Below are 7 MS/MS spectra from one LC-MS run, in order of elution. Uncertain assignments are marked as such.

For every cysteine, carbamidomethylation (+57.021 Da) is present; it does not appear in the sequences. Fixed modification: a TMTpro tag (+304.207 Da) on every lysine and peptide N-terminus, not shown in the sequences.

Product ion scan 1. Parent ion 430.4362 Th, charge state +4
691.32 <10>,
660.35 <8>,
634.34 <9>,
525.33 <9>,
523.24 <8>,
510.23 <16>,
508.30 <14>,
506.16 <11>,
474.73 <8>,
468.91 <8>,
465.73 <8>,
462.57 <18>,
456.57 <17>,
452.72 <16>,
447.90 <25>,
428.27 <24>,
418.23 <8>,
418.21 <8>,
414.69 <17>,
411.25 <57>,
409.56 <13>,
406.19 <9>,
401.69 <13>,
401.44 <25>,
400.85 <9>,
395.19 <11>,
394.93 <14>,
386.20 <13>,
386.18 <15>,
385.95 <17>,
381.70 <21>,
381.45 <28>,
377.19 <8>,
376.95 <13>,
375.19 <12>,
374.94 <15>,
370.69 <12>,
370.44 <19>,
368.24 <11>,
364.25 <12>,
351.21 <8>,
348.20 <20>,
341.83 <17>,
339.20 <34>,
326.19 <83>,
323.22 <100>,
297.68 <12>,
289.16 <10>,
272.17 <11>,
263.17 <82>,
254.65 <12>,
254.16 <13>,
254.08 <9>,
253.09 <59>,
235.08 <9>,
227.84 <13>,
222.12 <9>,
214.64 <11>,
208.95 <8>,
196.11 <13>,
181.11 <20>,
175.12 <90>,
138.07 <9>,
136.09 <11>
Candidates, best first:
#1 HDSS[+79.9663]DTS[+79.9663]PPRR, probability 0.45
#2 HDS[+79.9663]SDTS[+79.9663]PPRR, probability 0.45
Same sequence; the site is what is uncertain.
Fragment annotation (best match):
m/z 175.12: y1
m/z 428.27: y3
m/z 214.64: y3^2+
m/z 525.33: y4
m/z 263.17: y4^2+
m/z 411.25: y3-NH3
m/z 508.30: y4-NH3
m/z 254.65: y4-NH3^2+
m/z 297.68: y5-H3PO4^2+
m/z 348.20: y6-H3PO4^2+
m/z 414.69: b5-H3PO4^2+
m/z 351.21: PPR internal

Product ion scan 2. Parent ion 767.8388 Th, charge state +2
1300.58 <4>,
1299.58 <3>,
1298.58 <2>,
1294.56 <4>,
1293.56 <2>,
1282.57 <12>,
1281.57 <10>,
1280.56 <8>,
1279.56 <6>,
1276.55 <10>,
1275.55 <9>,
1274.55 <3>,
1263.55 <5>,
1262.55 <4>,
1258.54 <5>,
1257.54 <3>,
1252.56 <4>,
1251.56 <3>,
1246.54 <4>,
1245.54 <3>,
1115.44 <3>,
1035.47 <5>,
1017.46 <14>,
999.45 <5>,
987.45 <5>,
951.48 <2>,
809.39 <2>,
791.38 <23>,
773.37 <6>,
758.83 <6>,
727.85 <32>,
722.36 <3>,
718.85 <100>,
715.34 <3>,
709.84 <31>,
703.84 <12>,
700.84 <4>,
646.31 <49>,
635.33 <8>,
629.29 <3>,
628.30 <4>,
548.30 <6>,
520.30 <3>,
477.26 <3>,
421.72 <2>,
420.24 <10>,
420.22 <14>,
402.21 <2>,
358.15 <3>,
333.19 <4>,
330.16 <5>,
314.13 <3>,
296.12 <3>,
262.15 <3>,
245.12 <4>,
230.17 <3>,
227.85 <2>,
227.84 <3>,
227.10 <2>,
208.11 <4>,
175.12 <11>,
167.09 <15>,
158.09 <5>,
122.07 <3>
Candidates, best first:
#1 DGASSS[+79.9663]PESASR, probability 0.99
Fragment annotation:
m/z 175.12: y1
m/z 262.15: y2
m/z 333.19: y3
m/z 420.22: y4
m/z 646.31: y6
m/z 420.24: b1
m/z 477.26: b2
m/z 548.30: b3
m/z 635.33: b4
m/z 722.36: b5
m/z 158.09: y1-NH3
m/z 245.12: y2-NH3
m/z 402.21: y4-H2O
m/z 628.30: y6-H2O
m/z 629.29: y6-NH3
m/z 715.34: y7-H3PO4
m/z 1017.46: y11-H3PO4
m/z 791.38: b6-H3PO4
m/z 520.30: a3
m/z 718.85: prec-H3PO4^2+
m/z 758.83: prec-H2O^2+
m/z 227.10: PE internal
m/z 296.12: PES-H2O internal
m/z 314.13: PES internal

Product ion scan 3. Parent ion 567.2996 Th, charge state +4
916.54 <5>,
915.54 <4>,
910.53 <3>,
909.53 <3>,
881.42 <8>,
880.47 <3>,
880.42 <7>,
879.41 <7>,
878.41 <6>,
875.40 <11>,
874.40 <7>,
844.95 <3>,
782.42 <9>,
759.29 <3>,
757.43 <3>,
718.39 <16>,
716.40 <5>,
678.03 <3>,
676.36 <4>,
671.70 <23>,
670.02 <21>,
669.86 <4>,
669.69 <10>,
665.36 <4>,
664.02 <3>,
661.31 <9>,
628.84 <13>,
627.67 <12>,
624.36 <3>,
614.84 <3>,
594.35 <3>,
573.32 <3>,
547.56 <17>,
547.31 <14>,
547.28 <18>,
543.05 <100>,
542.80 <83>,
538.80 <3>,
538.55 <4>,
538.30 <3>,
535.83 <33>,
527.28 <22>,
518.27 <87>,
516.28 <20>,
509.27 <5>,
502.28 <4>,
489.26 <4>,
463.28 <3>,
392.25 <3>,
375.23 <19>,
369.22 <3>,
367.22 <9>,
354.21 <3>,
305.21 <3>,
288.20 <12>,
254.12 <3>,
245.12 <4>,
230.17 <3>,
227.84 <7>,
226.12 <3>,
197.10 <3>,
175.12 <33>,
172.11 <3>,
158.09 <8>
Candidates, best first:
#1 SAGGRPGSGPQLGTGRGT[+79.9663]LR, probability 0.70
#2 SAGGRPGSGPQLGT[+79.9663]GRGTLR, probability 0.20
Same sequence; the site is what is uncertain.
Fragment annotation (best match):
m/z 175.12: y1
m/z 288.20: y2
m/z 392.25: b1
m/z 463.28: b2
m/z 367.22: b5^2+
m/z 516.28: b9^2+
m/z 628.84: b11^2+
m/z 158.09: y1-NH3
m/z 879.41: y8-H2O
m/z 669.86: y14-H3PO4^2+
m/z 718.39: y15-H3PO4^2+
m/z 716.40: b5-NH3
m/z 542.80: prec-H3PO4^4+
m/z 305.21: cleaved tag
m/z 543.05: prec-H3PO4^4+ isotope
m/z 880.42: y8-H2O isotope
m/z 881.42: y8-H2O 2nd isotope

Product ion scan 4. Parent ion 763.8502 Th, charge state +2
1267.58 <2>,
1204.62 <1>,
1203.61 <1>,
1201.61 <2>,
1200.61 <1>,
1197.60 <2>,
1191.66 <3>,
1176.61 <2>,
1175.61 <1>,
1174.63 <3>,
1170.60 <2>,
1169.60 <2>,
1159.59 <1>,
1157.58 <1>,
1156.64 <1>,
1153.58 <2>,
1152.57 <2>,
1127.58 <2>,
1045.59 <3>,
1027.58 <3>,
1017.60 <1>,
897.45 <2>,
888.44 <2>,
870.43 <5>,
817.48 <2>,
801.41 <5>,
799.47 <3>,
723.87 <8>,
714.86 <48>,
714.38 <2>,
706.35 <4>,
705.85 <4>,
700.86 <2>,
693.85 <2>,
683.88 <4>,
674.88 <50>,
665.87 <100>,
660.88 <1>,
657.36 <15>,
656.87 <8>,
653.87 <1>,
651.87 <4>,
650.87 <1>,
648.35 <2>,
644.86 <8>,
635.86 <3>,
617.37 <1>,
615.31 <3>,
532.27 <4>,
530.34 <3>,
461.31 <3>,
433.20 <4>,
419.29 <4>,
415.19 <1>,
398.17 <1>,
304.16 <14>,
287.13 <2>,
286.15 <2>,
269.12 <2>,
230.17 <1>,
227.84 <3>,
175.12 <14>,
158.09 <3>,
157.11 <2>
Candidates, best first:
#1 RS[+79.9663]SVT[+79.9663]VEER, probability 0.98
Fragment annotation:
m/z 175.12: y1
m/z 304.16: y2
m/z 433.20: y3
m/z 532.27: y4
m/z 461.31: b1
m/z 157.11: y1-H2O
m/z 158.09: y1-NH3
m/z 286.15: y2-H2O
m/z 287.13: y2-NH3
m/z 415.19: y3-H2O
m/z 615.31: y5-H3PO4
m/z 714.38: y6-H3PO4
m/z 398.17: y6-NH3^2+
m/z 801.41: y7-H3PO4
m/z 530.34: b2-H3PO4
m/z 617.37: b3-H3PO4
m/z 897.45: b5-H3PO4
m/z 714.86: prec-H3PO4^2+

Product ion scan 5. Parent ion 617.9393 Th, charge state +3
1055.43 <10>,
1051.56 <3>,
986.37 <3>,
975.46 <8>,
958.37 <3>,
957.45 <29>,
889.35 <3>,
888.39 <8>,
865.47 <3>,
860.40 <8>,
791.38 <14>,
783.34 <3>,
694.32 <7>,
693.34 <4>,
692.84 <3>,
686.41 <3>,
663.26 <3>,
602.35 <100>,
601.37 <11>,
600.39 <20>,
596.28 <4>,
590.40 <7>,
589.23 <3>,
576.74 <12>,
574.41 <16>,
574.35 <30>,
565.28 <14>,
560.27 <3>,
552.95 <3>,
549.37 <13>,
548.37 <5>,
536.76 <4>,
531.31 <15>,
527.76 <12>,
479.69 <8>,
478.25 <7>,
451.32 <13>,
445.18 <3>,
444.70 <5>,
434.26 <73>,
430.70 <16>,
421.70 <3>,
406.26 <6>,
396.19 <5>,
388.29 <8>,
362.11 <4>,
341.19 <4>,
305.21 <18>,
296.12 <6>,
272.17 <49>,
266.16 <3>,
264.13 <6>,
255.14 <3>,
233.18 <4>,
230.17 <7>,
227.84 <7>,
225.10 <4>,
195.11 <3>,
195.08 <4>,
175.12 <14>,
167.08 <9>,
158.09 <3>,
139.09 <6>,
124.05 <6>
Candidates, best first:
#1 EPAPPS[+79.9663]PESHS[+79.9663]PR, probability 0.99
Fragment annotation:
m/z 175.12: y1
m/z 272.17: y2
m/z 663.26: y5
m/z 889.35: y7
m/z 445.18: y7^2+
m/z 434.26: b1
m/z 531.31: b2
m/z 602.35: b3
m/z 158.09: y1-NH3
m/z 255.14: y2-NH3
m/z 341.19: y3-H3PO4
m/z 478.25: y4-H3PO4
m/z 565.28: y5-H3PO4
m/z 694.32: y6-H3PO4
m/z 791.38: y7-H3PO4
m/z 396.19: y7-H3PO4^2+
m/z 958.37: y8-H3PO4
m/z 479.69: y8-H3PO4^2+
m/z 1055.43: y9-H3PO4
m/z 576.74: y10-H3PO4^2+
m/z 865.47: b6-H3PO4
m/z 406.26: a1
m/z 574.35: a3
m/z 195.11: PP internal
m/z 225.10: SH internal
m/z 362.11: PPS[+79.9663] internal
m/z 305.21: cleaved tag

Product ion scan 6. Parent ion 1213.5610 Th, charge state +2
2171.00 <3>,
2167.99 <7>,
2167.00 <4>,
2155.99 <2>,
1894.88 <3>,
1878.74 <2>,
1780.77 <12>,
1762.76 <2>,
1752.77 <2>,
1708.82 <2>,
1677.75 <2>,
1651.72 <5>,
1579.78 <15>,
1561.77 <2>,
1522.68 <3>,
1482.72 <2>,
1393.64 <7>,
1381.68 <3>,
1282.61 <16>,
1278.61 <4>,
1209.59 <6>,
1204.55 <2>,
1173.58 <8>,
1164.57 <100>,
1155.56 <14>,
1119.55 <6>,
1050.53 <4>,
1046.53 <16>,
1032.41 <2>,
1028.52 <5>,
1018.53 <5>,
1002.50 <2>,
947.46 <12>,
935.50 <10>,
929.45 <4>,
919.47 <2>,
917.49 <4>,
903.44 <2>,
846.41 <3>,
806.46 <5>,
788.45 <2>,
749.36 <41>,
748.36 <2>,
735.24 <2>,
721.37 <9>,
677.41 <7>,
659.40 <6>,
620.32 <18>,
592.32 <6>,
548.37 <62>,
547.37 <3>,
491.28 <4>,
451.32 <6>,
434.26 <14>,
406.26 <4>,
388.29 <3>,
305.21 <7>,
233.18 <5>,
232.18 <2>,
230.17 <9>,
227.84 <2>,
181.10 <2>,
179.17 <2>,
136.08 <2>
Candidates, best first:
#1 EGEEPTVYS[+79.9663]DEEEPK, probability 0.99
Fragment annotation:
m/z 451.32: y1
m/z 548.37: y2
m/z 677.41: y3
m/z 806.46: y4
m/z 935.50: y5
m/z 1050.53: y6
m/z 1677.75: y11
m/z 434.26: b1
m/z 491.28: b2
m/z 620.32: b3
m/z 749.36: b4
m/z 846.41: b5
m/z 947.46: b6
m/z 1046.53: b7
m/z 1209.59: b8
m/z 1878.74: b13
m/z 659.40: y3-H2O
m/z 788.45: y4-H2O
m/z 917.49: y5-H2O
m/z 1119.55: y7-H3PO4
m/z 1282.61: y8-H3PO4
m/z 1381.68: y9-H3PO4
m/z 1482.72: y10-H3PO4
m/z 1579.78: y11-H3PO4
m/z 1708.82: y12-H3PO4
m/z 1894.88: y14-H3PO4
m/z 929.45: b6-H2O
m/z 1028.52: b7-H2O
m/z 1278.61: b9-H3PO4
m/z 1393.64: b10-H3PO4
m/z 1522.68: b11-H3PO4
m/z 1651.72: b12-H3PO4
m/z 1780.77: b13-H3PO4
m/z 406.26: a1
m/z 592.32: a3
m/z 721.37: a4
m/z 919.47: a6
m/z 1018.53: a7
m/z 1164.57: prec-H3PO4^2+
m/z 1204.55: prec-H2O^2+
m/z 136.08: imm(Y)
m/z 305.21: cleaved tag

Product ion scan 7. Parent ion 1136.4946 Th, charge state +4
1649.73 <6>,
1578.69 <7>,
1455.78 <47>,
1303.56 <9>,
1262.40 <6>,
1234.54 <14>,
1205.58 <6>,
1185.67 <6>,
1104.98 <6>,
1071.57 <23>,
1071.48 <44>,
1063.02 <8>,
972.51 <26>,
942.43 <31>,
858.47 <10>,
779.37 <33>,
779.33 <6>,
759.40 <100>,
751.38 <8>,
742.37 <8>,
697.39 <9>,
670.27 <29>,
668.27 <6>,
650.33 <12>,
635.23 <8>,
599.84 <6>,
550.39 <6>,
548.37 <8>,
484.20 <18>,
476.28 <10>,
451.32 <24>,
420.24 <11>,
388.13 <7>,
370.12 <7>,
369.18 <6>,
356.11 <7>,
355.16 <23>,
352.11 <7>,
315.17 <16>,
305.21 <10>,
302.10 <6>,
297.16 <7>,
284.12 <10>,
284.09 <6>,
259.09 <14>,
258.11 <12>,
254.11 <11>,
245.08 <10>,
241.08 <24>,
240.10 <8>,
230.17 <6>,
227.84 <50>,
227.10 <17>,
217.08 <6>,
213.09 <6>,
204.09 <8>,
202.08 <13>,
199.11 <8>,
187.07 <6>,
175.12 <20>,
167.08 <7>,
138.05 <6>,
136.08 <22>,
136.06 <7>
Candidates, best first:
#1 DETEYEYSGS[+79.9663]EEEEEEVPEQEGEPSSIVNVPGESTLR, probability 0.50
#2 DETEYEYS[+79.9663]GSEEEEEEVPEQEGEPSSIVNVPGESTLR, probability 0.35
Same sequence; the site is what is uncertain.
Fragment annotation (best match):
m/z 175.12: y1
m/z 476.28: y4
m/z 759.40: y7
m/z 858.47: y8
m/z 972.51: y9
m/z 1071.57: y10
m/z 1455.78: y14
m/z 1063.02: y20^2+
m/z 420.24: b1
m/z 650.33: b3
m/z 779.37: b4
m/z 942.43: b5
m/z 1071.48: b6
m/z 1234.54: b7
m/z 742.37: y7-NH3
m/z 1303.56: b8-H2O
m/z 751.38: a4
m/z 187.07: EG internal
m/z 199.11: PE-CO internal
m/z 217.08: ES internal
m/z 227.10: PE internal
m/z 240.10: EQ-H2O internal
m/z 241.08: EE-H2O internal
m/z 258.11: EQ internal
m/z 259.09: EE internal
m/z 284.12: GEP internal
m/z 355.16: PEQ internal
m/z 370.12: EEE-H2O internal
m/z 388.13: EEE internal
m/z 484.20: PEQE internal
m/z 670.27: PEQEGE internal
m/z 136.08: imm(Y)
m/z 305.21: cleaved tag

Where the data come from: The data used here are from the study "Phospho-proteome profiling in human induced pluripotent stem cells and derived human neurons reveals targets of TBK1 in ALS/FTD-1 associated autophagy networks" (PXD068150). Sample from Homo sapiens. Experimental condition: method: TMTpro 18-plex, Orbitrap HCD MS2. Proteins were cut into peptides with trypsin. Fragment ions were generated by HCD.